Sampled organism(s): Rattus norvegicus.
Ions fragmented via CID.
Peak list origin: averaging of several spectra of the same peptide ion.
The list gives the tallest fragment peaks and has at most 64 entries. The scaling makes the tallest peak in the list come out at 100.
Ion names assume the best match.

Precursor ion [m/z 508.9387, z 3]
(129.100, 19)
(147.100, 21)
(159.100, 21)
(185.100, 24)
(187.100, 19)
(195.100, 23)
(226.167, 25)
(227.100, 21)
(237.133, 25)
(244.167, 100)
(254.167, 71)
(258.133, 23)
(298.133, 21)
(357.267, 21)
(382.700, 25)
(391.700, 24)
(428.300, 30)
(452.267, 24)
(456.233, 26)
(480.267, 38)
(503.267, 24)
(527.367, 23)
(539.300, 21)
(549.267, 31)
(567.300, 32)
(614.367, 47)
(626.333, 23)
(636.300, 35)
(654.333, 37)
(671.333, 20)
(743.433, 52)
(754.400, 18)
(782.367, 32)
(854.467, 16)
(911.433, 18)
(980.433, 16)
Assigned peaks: a2 at 226.167, b2-NH3 at 237.133, y2 at 244.167, b2 at 254.167, y3 at 357.267, b7-H2O++ at 382.700, b7++ at 391.700, y4 at 428.300, a4 at 452.267, b8++ at 456.233, b4 at 480.267, parent-NH3+++ at 503.267, y5 at 527.367, a5 at 539.300, b10++ at 549.267, b5 at 567.300, a6 at 626.333, b6-H2O at 636.300, b6 at 654.333, y7 at 743.433, a7 at 754.400, b7 at 782.367, y8-NH3 at 854.467, b8 at 911.433, b9-H2O at 980.433
Best candidate: PRPESSQESVALPK
Probability correct: 0.99
Not ruled out: none in contention
PTMs: none | Theoretical neutral mass: 1523.7944 Da | Intensity explained: 75% | Bonds covered: 10 of 13 | From protein: Protein bassoon (Bsn, O88778) | Species: Rattus norvegicus | Stretches of unproven order: P1-R2, P3-E4, P13-K14